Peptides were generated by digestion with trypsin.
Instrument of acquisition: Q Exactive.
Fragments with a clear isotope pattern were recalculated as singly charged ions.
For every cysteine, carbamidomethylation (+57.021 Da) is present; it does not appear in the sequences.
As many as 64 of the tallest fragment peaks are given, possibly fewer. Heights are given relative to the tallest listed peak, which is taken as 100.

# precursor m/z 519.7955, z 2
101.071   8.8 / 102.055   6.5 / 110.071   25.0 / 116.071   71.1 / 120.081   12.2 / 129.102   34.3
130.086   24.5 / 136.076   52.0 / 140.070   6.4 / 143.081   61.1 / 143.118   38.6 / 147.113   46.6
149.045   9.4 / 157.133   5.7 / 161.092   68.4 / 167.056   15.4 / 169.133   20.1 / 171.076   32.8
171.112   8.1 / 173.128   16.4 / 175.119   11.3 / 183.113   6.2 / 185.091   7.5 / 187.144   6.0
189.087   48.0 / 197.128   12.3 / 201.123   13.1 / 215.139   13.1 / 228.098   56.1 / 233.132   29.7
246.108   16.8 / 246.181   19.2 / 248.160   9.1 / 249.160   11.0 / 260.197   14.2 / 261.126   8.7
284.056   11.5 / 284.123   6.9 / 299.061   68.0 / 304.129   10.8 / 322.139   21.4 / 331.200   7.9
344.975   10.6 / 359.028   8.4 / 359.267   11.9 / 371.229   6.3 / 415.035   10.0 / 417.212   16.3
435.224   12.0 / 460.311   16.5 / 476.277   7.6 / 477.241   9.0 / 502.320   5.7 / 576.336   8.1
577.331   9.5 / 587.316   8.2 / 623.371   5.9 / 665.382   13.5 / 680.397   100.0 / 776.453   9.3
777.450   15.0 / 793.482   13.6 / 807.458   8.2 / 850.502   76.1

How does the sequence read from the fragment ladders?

With m/z 519.7955 and charge 2+, the precursor has a neutral mass of 1037.576 Da.

y ladder from the C-terminus, baseline water + proton = 19.018:
y1 147.113: +128.095 = K
y2 246.181: +99.068 = V
y3 359.267: +113.086 = L/I
y4 460.311: +101.044 = T
y5 623.371: +163.060 = Y
y6 680.397: +57.026 = G
y7 793.482: +113.085 = L/I
y8 850.502: +57.020 = G
Mass difference, last y ion to MH+: 188.08 = perhaps G + M, or S + T (order unknown)

b-ion series, N-terminus onward, starting at 1.007 (a proton):
b2 189.087: +188.080 = perhaps G + M, or S + T (order unknown)
b3 246.108: +57.021 = G

Partial sequence: <gap 188.080>GLGYTLVK. Each L may be isoleucine.

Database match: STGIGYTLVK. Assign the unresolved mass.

188.080 = ST (calculated 188.080)
The peptide's calculated mass is 1037.576 Da.

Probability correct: 99%
Identified fragments:
147.113 y1
246.181 y2
359.267 y3
460.311 y4
623.371 y5
680.397 y6
793.482 y7
850.502 y8
476.277 y9^2+
189.087 b2
246.108 b3
129.102 y1-18
130.086 y1-17
776.453 y7-17
171.076 b2-18
228.098 b3-18
161.092 a2
143.118 internal GI-28
171.112 internal GI
187.144 internal TL-28
197.128 internal TL-18
215.139 internal TL
304.129 internal GYT-18
322.139 internal GYT
435.224 internal IGYT
136.076 Y immonium